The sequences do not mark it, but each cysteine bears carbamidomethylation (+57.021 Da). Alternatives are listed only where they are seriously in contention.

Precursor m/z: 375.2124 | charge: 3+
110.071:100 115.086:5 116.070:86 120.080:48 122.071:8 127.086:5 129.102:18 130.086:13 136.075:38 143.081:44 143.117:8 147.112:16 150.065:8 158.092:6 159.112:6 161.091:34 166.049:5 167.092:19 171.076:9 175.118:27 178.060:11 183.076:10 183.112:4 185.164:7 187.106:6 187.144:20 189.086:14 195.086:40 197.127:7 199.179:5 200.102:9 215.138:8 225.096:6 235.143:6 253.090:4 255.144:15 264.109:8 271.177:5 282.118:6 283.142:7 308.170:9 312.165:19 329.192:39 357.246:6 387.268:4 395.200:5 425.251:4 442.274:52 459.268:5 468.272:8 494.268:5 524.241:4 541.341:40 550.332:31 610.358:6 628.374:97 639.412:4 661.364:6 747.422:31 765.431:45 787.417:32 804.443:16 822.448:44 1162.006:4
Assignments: y1 (175.12); y3 (329.19); y4 (442.27); y5 (541.34); y5²⁺ (271.18); y6 (628.37); y7 (765.43); y8 (822.45); y9²⁺ (468.27); b2 (189.09); y1-NH3 (158.09); y2-NH3 (255.14); y3-NH3 (312.17); y4-NH3 (425.25); y6-H2O (610.36); y7-H2O (747.42); y8-H2O (804.44); y9-H2O²⁺ (459.27); b2-H2O (171.08); a2 (161.09); internal-SV-CO (159.11); internal-GH-CO (167.09); internal-SV (187.11); internal-TI-CO (187.14); internal-GH (195.09); internal-TI-H2O (197.13); internal-TI (215.14); internal-HS (225.10); internal-GHS-H2O (264.11); internal-GHS (282.12); internal-IGH (308.17); internal-IGHS (395.20); immonium H (110.07)
Peptide: STIGHSVLGPR (99%)
Modifications: none
Molecular formula: C48H82N16O15
Theoretical neutral mass: 1122.6146 Da
Precursor error: +0.7 ppm
Explained intensity: 62%
Cleavages seen: 8 of 10
Source protein: Nuclear pore protein (DASC09_005820, A0AAV5QF58)
Neutral mass: 1122.615 Da
Order taken from the database: S1-T2, G9-P10

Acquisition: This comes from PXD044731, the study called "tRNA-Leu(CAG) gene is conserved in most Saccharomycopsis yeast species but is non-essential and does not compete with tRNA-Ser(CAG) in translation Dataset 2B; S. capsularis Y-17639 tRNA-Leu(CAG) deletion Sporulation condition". Sample: Saccharomycopsis capsularis. Recorded for this sample: strain: NRRL Y-17639; genotype: tRNA-Leu(CAG) deletion; material: cells; treatment: sporulation condition; medium: YM agar; time: 24 days at 25 °C. Proteins were subjected to digestion with trypsin. Mass spectrometer: Q Exactive. Fragments with a clear isotope pattern were recalculated as singly charged ions.